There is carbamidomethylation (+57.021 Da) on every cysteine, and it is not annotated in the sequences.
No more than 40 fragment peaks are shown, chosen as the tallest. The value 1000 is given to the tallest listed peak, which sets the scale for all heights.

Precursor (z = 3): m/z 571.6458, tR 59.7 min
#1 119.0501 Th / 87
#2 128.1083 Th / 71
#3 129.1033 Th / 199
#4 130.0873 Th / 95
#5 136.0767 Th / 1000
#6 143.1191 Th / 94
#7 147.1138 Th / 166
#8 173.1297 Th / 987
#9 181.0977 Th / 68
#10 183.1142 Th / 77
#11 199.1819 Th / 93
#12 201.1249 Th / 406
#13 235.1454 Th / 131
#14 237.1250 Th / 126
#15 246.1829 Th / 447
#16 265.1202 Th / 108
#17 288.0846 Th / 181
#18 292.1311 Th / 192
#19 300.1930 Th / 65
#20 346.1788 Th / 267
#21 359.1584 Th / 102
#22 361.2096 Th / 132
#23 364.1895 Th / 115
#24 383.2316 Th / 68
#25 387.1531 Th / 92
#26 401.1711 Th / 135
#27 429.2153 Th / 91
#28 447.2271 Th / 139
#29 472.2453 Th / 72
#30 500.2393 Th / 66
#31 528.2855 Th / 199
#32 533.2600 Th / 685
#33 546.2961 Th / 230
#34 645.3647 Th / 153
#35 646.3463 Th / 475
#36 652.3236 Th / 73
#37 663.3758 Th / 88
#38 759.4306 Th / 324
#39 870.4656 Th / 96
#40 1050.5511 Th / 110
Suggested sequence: TVVTYVYQLIGDDVK
Reliability: 0.99
Monoisotopic mass: 1711.9033 Da
Bonds covered: 9 of 14
Species: Homo sapiens
Precursor neutral mass: 1711.916 Da
Residues the ladder does not order: T1-V2, T4-V6, Y7-Q8, G11-D12
Assignments:
#1 119.0501 Th / 87 [unassigned]
#2 128.1083 Th / 71 [unassigned]
#3 129.1033 Th / 199 [y1-H2O]
#4 130.0873 Th / 95 [y1-NH3]
#5 136.0767 Th / 1000 [Imm-Y]
#6 143.1191 Th / 94 [unassigned]
#7 147.1138 Th / 166 [y1]
#8 173.1297 Th / 987 [a2]
#9 181.0977 Th / 68 [unassigned]
#10 183.1142 Th / 77 [b2-H2O]
#11 199.1819 Th / 93 [unassigned]
#12 201.1249 Th / 406 [b2]
#13 235.1454 Th / 131 [unassigned]
#14 237.1250 Th / 126 [internal-TY-CO]
#15 246.1829 Th / 447 [y2]
#16 265.1202 Th / 108 [internal-TY]
#17 288.0846 Th / 181 [internal-GDD]
#18 292.1311 Th / 192 [internal-YQ]
#19 300.1930 Th / 65 [b3]
#20 346.1788 Th / 267 [internal-VTY-H2O]
#21 359.1584 Th / 102 [unassigned]
#22 361.2096 Th / 132 [y3]
#23 364.1895 Th / 115 [internal-VTY]
#24 383.2316 Th / 68 [b4-H2O]
#25 387.1531 Th / 92 [internal-GDDV]
#26 401.1711 Th / 135 [internal-IGDD]
#27 429.2153 Th / 91 [unassigned]
#28 447.2271 Th / 139 [unassigned]
#29 472.2453 Th / 72 [unassigned]
#30 500.2393 Th / 66 [unassigned]
#31 528.2855 Th / 199 [unassigned]
#32 533.2600 Th / 685 [y5]
#33 546.2961 Th / 230 [b5-H2O]
#34 645.3647 Th / 153 [b6-H2O]
#35 646.3463 Th / 475 [y6]
#36 652.3236 Th / 73 [unassigned]
#37 663.3758 Th / 88 [b6]
#38 759.4306 Th / 324 [y7]
#39 870.4656 Th / 96 [y8-NH3]
#40 1050.5511 Th / 110 [y9]

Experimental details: Organism of origin: Homo sapiens. Tandem mass spectra were obtained by HCD.